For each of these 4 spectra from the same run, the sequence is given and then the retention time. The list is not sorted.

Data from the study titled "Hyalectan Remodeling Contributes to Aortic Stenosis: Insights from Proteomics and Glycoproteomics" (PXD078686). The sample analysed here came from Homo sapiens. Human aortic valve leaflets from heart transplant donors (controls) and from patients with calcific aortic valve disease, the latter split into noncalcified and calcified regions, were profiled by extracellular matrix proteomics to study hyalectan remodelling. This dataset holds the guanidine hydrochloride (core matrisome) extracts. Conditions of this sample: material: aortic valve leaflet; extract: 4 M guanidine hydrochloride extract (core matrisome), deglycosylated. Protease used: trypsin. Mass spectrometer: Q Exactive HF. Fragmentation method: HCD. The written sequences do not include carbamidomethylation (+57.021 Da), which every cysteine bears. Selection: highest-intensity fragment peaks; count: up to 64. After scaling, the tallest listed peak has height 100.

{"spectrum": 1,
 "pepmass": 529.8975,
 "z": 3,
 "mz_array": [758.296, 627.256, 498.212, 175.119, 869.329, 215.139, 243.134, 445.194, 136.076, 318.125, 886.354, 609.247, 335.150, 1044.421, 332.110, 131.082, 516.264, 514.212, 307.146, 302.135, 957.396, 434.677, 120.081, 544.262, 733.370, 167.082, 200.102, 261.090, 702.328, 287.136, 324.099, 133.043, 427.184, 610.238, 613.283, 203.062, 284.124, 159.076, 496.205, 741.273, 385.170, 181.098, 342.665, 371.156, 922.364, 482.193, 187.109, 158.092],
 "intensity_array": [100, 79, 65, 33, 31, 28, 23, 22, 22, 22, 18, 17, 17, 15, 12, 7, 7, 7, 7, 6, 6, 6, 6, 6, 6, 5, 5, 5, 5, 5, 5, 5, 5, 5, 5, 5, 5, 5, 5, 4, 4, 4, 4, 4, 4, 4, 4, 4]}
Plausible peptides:
* LESDVSAQMEYCR, probability 99%
Annotated peaks:
ion	m/z
internal SA-CO	131.082
immonium C(cam)	133.043
immonium Y	136.076
y1-NH3	158.092
internal SA	159.076
y1	175.119
internal VS	187.109
internal AQ	200.102
a2	215.139
b2	243.134
internal ME	261.090
internal SDV-H2O	284.124
internal SAQ	287.136
internal SDV	302.135
y2-NH3	318.125
internal YC	324.099
internal ESD	332.110
y2	335.150
b4-H2O	427.184
y6-H2O^2	434.677
b4	445.194
y3	498.212
a5	516.264
b5	544.262
y4-H2O	609.247
b6-H2O	613.283
y4	627.256
b7	702.328
y5-NH3	741.273
y5	758.296
y6-NH3	869.329
y6	886.354
y7	957.396
y8	1044.421
RT: 36.0 min

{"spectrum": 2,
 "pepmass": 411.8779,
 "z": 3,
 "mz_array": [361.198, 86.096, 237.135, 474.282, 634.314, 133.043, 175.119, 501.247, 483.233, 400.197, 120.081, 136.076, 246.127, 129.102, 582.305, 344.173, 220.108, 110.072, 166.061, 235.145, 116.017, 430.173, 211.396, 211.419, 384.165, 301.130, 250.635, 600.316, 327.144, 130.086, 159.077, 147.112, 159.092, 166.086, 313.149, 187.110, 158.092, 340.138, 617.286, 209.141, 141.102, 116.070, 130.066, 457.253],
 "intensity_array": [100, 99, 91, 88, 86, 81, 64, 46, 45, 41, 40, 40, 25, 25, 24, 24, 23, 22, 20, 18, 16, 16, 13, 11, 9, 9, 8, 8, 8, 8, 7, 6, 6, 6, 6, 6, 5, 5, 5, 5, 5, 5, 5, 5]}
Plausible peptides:
* VHYTVCIWR, probability 99%
Annotated peaks:
ion	m/z
immonium L/I	86.096
immonium H	110.072
immonium C(cam)	133.043
immonium Y	136.076
y1-NH3	158.092
immonium W	159.092
y1	175.119
a2	209.141
b2	237.135
internal HY	301.130
y2-NH3	344.173
y2	361.198
b3	400.197
y3-NH3	457.253
y3	474.282
b4-H2O	483.233
b4	501.247
b5-H2O	582.305
b5	600.316
y4-NH3	617.286
y4	634.314
RT: 43.6 min

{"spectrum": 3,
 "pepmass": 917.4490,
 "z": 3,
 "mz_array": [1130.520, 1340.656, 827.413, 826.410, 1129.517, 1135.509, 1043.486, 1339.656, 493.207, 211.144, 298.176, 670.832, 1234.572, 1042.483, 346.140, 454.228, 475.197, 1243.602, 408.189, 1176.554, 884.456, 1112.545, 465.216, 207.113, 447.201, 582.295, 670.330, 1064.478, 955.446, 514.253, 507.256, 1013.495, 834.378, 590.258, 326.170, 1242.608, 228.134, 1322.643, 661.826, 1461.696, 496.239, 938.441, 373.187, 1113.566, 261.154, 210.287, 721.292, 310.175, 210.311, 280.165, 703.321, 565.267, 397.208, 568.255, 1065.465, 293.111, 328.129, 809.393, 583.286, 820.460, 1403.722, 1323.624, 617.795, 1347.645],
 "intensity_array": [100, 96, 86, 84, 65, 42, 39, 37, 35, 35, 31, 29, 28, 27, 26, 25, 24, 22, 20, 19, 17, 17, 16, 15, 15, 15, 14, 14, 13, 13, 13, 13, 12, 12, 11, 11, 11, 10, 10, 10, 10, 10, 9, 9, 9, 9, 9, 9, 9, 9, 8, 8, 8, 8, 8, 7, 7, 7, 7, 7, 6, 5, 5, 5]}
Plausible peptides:
* DFGTHYITEAVLGGIYEYTLVM(+15.99)NK, probability 99%
Annotated peaks:
ion	m/z
y2	261.154
y3	408.189
y4	507.256
b10^2	568.255
b11^2	617.795
b6	721.292
b7	834.378
y7	884.456
y8	1013.495
b9	1064.478
b10	1135.509
y9	1176.554
b11	1234.572
b12	1347.645
b14	1461.696
RT: 84.3 min

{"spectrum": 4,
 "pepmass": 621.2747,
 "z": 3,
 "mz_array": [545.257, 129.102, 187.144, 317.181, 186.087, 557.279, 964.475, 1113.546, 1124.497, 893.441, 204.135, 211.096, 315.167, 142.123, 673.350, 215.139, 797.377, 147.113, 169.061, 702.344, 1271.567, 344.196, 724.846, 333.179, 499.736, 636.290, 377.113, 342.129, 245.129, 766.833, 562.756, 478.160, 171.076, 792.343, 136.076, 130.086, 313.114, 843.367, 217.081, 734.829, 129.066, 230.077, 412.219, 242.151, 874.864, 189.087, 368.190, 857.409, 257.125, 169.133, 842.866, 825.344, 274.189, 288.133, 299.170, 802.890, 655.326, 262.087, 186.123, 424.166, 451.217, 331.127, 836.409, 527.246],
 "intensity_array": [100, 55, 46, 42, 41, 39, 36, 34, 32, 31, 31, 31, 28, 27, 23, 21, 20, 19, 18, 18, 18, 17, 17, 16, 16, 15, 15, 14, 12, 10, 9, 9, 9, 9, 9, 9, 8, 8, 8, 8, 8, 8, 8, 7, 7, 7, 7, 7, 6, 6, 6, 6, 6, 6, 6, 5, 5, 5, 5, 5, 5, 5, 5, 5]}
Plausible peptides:
* ITDNM(+15.99)FCAGYKPDEGK, probability 99%
Annotated peaks:
ion	m/z
internal AG	129.066
y1-H2O	129.102
y1-NH3	130.086
immonium Y	136.076
y1	147.113
y2-H2O	186.123
a2	187.144
internal TD-CO	189.087
y2	204.135
b2	215.139
internal TD	217.081
internal DN	230.077
internal NM(+15.99)	262.087
internal TDN-H2O	313.114
y3-H2O	315.167
internal TDN	331.127
y3	333.179
internal PDE	342.129
internal DNM(+15.99)	377.113
internal TDNM(+15.99)	478.160
y5-H2O	527.246
y5	545.257
y10^2	562.756
y11^2	636.290
y6	673.350
y13-CH4SO^2	734.829
y13^2	766.833
y7	836.409
y15-CH4SO^2	842.866
y15-CH4SO^2 13C	843.367
y15^2	874.864
y8	893.441
y9	964.475
y10	1124.497
y11	1271.567
RT: 27.2 min